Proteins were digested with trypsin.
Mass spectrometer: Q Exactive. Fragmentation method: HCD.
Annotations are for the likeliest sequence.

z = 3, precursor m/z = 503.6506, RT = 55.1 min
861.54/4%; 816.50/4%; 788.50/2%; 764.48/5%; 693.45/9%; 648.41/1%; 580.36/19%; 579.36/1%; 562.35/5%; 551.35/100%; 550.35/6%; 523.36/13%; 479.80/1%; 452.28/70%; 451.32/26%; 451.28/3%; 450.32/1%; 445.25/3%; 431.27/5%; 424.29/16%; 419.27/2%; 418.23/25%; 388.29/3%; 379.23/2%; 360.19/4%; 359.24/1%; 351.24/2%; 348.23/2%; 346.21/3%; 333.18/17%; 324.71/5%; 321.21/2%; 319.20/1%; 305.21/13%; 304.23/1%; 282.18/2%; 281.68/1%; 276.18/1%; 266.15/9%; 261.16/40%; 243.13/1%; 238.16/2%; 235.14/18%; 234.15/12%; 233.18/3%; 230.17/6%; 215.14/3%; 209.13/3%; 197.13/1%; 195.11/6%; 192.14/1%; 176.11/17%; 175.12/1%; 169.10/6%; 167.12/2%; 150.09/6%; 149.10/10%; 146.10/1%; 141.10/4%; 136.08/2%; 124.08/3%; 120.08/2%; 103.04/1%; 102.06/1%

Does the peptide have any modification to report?
Yes, the peptide is modified: a TMTpro tag on the N-terminus and a TMTpro tag on K8.

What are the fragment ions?
451.32 → y1 +K(+304.21)
580.36 → y2 +E
693.45 → y3 +L
764.48 → y4 +A
861.54 → y5 +P
479.80 → y6++ +P
452.28 → b1 +(+304.21)-F
551.35 → b2 +V
648.41 → b3 +P
816.50 → b5 +PA
562.35 → y2-H2O
281.68 → y2-H2O++
424.29 → a1
523.36 → a2
788.50 → a5
141.10 → internal PA-CO
167.12 → internal PP-CO
169.10 → internal PA
195.11 → internal PP
197.13 → internal VP
215.14 → internal LE-CO
243.13 → internal LE
266.15 → internal PPA
282.18 → internal PAL
379.23 → internal PPAL
102.06 → E immonium
120.08 → F immonium
305.21 → tag ion

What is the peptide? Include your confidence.
(+304.21)-FVPPALEK(+304.21), near certain

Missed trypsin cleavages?
None.

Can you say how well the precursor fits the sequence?
The computed m/z is 503.6493; the error is therefore +2.7 ppm.

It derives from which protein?
NAD(P)H-hydrate epimerase (NAXE, Q8NCW5), residues 262 to 269.

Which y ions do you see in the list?
y1, y2, y3, y4, y5 and y6.